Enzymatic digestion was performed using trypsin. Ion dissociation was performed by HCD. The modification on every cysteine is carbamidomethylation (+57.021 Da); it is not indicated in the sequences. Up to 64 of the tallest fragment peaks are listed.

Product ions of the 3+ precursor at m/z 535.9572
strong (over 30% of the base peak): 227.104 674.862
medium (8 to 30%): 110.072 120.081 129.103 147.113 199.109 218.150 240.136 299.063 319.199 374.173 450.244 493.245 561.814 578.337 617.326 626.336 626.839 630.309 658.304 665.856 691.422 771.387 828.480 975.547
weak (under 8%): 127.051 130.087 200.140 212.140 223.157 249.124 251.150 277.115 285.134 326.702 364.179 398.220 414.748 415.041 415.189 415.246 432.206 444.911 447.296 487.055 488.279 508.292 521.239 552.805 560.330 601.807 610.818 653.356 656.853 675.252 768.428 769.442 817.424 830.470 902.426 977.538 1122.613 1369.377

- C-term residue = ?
  Lysine, i.e. K.

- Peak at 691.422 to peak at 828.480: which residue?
  A difference of 137.058 is observed; it matches histidine (H), residue mass 137.059.

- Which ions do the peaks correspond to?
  {"147.113": "y1", "578.337": "y4", "691.422": "y5", "828.480": "y6", "414.748": "y6++", "975.547": "y7", "488.279": "y7++", "1122.613": "y8", "561.814": "y8++", "626.336": "y9++", "674.862": "y10++", "450.244": "y10+++", "130.087": "y1-NH3", "560.330": "y4-H2O", "617.326": "y9-H2O++", "665.856": "y10-H2O++", "127.051": "b2-H2O", "240.136": "b3-H2O", "223.157": "int(HI-CO)", "249.124": "int(EF-CO)", "251.150": "int(HI)", "277.115": "int(EF)", "285.134": "int(FH)", "398.220": "int(FHI)", "521.239": "int(PEFF)", "110.072": "imm(H)", "120.081": "imm(F)", "626.839": "y9++ iso1"}

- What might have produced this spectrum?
    GSIPEFFHIM(ox)KRK 90%